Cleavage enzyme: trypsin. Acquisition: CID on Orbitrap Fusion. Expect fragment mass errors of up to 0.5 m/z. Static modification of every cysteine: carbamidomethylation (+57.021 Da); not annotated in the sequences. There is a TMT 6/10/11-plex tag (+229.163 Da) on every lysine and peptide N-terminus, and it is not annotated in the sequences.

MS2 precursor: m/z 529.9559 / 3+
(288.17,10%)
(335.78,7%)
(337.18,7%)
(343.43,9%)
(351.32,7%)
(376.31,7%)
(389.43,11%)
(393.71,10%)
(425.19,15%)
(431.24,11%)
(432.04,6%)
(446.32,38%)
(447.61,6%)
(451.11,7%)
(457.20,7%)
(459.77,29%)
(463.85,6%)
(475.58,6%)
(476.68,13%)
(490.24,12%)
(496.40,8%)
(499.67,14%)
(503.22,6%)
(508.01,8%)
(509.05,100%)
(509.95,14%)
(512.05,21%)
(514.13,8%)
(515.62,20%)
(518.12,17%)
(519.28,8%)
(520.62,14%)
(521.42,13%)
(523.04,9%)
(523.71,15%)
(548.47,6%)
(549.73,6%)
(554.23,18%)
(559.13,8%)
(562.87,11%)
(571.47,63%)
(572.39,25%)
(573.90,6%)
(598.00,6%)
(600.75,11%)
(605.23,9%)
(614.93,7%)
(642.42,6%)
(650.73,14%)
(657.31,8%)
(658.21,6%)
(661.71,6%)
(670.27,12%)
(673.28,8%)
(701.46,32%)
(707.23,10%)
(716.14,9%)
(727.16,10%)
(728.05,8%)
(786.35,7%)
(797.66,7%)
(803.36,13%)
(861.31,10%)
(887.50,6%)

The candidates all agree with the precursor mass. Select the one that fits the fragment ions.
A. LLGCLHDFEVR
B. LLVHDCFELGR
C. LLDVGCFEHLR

Pick C, LLDVGCFEHLR. Matches (b and y ions) = 6 for A, 2 for B and 16 for C.

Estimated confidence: near certain
Marked peaks: 288.17 [y2], 425.19 [y3], 554.23 [y4], 701.46 [y5], 351.32 [y5(2+)], 861.31 [y6], 431.24 [y6(2+)], 459.77 [y7(2+)], 571.47 [b3], 670.27 [b4], 887.50 [b6], 650.73 [b9(2+)], 707.23 [b10(2+)], 509.05 [y8(2+) or b7-18(2+)], 572.39 [b3 iso1]